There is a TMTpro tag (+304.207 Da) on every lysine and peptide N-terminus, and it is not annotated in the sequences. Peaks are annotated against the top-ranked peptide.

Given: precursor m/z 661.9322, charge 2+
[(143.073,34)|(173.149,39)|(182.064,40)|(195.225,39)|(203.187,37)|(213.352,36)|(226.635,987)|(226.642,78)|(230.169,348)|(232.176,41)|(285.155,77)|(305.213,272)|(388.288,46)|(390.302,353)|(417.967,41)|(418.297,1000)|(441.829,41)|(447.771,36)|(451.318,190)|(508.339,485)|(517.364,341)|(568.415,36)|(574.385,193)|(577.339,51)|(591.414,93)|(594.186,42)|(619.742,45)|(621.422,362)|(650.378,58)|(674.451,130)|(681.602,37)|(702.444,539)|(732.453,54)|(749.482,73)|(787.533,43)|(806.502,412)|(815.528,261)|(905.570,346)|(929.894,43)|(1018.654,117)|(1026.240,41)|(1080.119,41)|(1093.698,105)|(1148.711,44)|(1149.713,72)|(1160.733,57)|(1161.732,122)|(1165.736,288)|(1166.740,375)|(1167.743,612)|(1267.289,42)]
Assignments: 451.318 y1, 508.339 y2, 621.422 y3, 749.482 y4, 806.502 y5, 905.570 y6, 418.297 b1, 517.364 b2, 574.385 b3, 702.444 b4, 815.528 b5, 732.453 y4-NH3, 390.302 a1, 674.451 a4, 787.533 a5, 285.155 internal VGQ, 305.213 whole tag
Proposed sequence: LVGQLGK
Confidence: confident, 99%
PTMs: only the fixed ones
Molecular formula: C48[13C]14H109N11[15N]4O15
Calculated monoisotopic mass: 1321.8579 Da
Precursor error: -6.1 ppm
Explained intensity: 55%
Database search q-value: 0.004
Protein: Acetyl-CoA carboxylase 2 (Acacb, E9Q4Z2)
Species: Mus musculus
Residues whose order the peaks leave open: none

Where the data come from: Origin (species): Mus musculus. The study examines how protein solubility changes in mouse soleus muscle during aging, profiling soluble and insoluble (insolubilome) protein fractions. Samples were multiplexed with 18-plex TMT, so each run holds a mix of conditions; the runs are basic pH reverse phase fractions of one TMT mix. The sample: run type: fraction series; material: soleus muscle; fraction: 30. Proteolysis: trypsin. Acquired on Orbitrap Exploris 480 with HCD.